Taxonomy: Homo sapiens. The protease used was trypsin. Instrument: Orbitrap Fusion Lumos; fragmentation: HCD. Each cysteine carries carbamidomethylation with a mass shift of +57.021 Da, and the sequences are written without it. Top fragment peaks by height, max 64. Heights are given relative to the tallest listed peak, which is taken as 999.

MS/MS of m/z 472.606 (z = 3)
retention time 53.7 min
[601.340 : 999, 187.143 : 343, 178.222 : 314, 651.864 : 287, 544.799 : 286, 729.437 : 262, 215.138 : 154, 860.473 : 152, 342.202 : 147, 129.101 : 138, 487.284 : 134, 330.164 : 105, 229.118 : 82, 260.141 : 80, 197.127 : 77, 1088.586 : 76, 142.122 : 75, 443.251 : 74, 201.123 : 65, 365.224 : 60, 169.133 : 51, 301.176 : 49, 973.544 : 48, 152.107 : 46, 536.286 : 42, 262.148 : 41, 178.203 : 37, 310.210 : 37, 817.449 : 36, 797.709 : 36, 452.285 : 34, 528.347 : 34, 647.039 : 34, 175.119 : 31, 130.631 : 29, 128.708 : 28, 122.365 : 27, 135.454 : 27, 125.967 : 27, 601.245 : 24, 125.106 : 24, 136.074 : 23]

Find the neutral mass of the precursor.
Using (m/z − 1.00728) × 3, the mass is 1414.796 Da.

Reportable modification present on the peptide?
Yes, a diglycine remnant of ubiquitin on K9.

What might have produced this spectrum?
LTLDLMKPK[GG]SR (0.98)

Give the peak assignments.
{"y1": 175.119, "a2": 187.143, "b2-H2O": 197.127, "internal-LD-CO": 201.123, "b2": 215.138, "internal-LD": 229.118, "internal-MK": 260.141, "y2": 262.148, "y4++": 301.176, "b3-H2O": 310.210, "internal-TLD": 330.164, "internal-LDL": 342.202, "y5++": 365.224, "b4": 443.251, "y7++": 487.284, "y8-NH3++": 536.286, "y8++": 544.799, "y4": 601.340, "y10++": 651.864, "y5": 729.437, "y6": 860.473, "y8": 1088.586}

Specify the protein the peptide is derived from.
Ankyrin repeat domain-containing protein 13A (ANKRD13A, Q8IZ07), residues 211 to 221.

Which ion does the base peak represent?
m/z 601.340 is assigned as y4, that is, the last 4 residues (PKSR), charge 1+.

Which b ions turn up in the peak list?
b2 and b4.